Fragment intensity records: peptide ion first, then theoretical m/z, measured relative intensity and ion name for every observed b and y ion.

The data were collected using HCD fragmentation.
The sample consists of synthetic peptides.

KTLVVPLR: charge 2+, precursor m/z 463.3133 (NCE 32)
175.12[10.07] [y1+]
230.15[7.34] [b2+]
288.20[0.37] [y2+]
343.23[2.98] [b3+]
385.26[22.56] [y3+]
442.30[2.62] [b4+]
484.32[32.23] [y4+]
541.37[2.49] [b5+]
583.39[48.29] [y5+]
696.48[87.99] [y6+]
751.51[0.67] [b7+]
797.52[100.00] [y7+]

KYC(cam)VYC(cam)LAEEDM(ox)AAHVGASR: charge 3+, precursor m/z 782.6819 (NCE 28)
175.12[16.24] [y1+]
262.15[12.22] [y2+]
292.17[24.30] [b2+]
313.67[36.96] [y6++]
349.19[15.08] [y7++]
384.71[7.81] [y8++]
390.21[100.00] [y4+]
452.20[17.75] [b3+]
458.23[32.20] [y9++]
489.28[59.67] [y5+]
494.22[3.81] [b7++]
515.74[18.49] [y10++]
551.26[24.83] [b4+]
580.26[15.15] [y11++]
626.34[80.27] [y6+]
644.78[16.49] [y12++]
680.30[38.67] [y13++]
697.37[48.97] [y7+]
714.33[28.83] [b5+]
716.30[13.67] [b11++]
736.84[22.61] [y14++]
768.41[33.59] [y8+]
789.82[7.85] [b12++]
816.86[41.24] [y15++]
874.36[27.61] [b6+]
898.39[73.49] [y16++]
915.45[19.84] [y9+]
929.38[32.96] [b15++]
947.92[36.89] [y17++]
978.92[15.88] [b16++]
987.44[28.69] [b7+]
1027.94[51.76] [y18++]
1030.47[24.56] [y10+]
1058.48[21.98] [b8+]
1109.47[41.21] [y19++]
1159.52[12.90] [y11+]
1187.52[17.07] [b9+]
1288.56[17.22] [y12+]
1316.56[6.30] [b10+]

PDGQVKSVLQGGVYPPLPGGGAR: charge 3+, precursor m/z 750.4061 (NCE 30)
175.12[1.20] [y1+]
213.09[3.76] [b2+]
257.64[3.86] [y6++]
270.11[2.15] [b3+]
314.18[1.69] [y7++]
360.20[0.86] [y4+]
362.71[3.13] [y8++]
398.17[7.65] [b4+]
411.24[100.00] [y9++]
417.22[1.73] [y5+]
492.77[5.27] [y10++]
497.24[12.66] [b5+]
514.27[25.90] [y6+]
526.79[3.61] [b10++]
542.30[0.81] [y11++]
555.30[1.81] [b11++]
583.81[10.66] [b12++]
625.33[5.87] [b6+]
627.36[3.90] [y7+]
633.35[6.79] [b13++]
712.36[1.77] [b7+]
714.88[1.59] [b14++]
724.41[41.06] [y8+]
763.40[1.39] [b15++]
811.43[4.29] [b8+]
821.46[97.85] [y9+]
924.51[6.27] [b9+]
984.53[18.91] [y10+]
1052.57[3.88] [b10+]
1083.59[1.32] [y11+]
1140.62[1.75] [y12+]
1166.62[6.08] [b12+]
1197.64[3.43] [y13+]
1265.68[8.28] [b13+]
1428.75[8.30] [b14+]

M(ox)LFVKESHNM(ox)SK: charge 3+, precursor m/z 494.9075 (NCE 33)
147.11[11.05] [y1+]
234.14[13.76] [y2+]
261.13[28.39] [b2+]
316.64[16.24] [y5++]
360.16[27.98] [y6++]
381.18[10.26] [y3+]
408.20[26.56] [b3+]
424.68[3.58] [y7++]
426.22[7.19] [b7++]
488.73[52.78] [y8++]
495.22[47.34] [y4+]
507.26[2.10] [b4+]
538.26[52.15] [y9++]
551.77[2.63] [b9++]
611.80[100.00] [y10++]
632.28[15.70] [y5+]
668.34[20.42] [y11++]
719.31[33.86] [y6+]
764.40[2.59] [b6+]
848.36[43.38] [y7+]
976.45[29.10] [y8+]
1075.52[3.05] [y9+]